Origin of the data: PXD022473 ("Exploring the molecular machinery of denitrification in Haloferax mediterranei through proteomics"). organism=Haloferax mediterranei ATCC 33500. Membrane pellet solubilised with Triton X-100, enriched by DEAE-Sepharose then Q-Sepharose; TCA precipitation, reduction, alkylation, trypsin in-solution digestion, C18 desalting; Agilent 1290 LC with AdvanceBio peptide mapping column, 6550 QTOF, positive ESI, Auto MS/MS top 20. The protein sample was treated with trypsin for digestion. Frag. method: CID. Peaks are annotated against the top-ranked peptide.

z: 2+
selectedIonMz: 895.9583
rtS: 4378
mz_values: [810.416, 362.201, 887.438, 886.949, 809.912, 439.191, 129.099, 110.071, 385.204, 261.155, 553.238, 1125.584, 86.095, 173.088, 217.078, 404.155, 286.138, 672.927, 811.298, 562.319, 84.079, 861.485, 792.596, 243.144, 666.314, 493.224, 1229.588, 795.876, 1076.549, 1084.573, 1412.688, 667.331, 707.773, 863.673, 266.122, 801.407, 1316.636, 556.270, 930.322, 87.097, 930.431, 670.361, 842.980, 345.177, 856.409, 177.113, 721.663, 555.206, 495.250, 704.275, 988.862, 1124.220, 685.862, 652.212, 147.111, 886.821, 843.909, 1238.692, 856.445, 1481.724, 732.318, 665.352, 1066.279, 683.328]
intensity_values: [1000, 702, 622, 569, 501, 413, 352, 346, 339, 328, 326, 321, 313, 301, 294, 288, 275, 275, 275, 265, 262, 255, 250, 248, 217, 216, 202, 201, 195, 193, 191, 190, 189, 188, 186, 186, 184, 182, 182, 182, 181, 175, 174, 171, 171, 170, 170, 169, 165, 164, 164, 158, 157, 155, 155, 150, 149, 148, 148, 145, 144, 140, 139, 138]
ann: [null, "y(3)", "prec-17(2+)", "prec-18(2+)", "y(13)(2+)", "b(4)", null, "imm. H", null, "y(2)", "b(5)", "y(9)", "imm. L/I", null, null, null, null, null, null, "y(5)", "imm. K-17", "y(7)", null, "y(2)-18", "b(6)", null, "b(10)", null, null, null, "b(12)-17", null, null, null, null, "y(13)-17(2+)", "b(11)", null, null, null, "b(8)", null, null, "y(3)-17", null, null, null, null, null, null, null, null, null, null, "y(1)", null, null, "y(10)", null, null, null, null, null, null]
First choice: ATHENITYWISITNK, probability 0.99
Formula: C81H123N21O25
Calculated mass: 1789.8999 Da
Mass error: +1.2 ppm
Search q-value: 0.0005
Measured neutral mass: 1789.902 Da
Residues whose order the peaks leave open: A1-T2, H3-E4, T7-Y8, W9-I10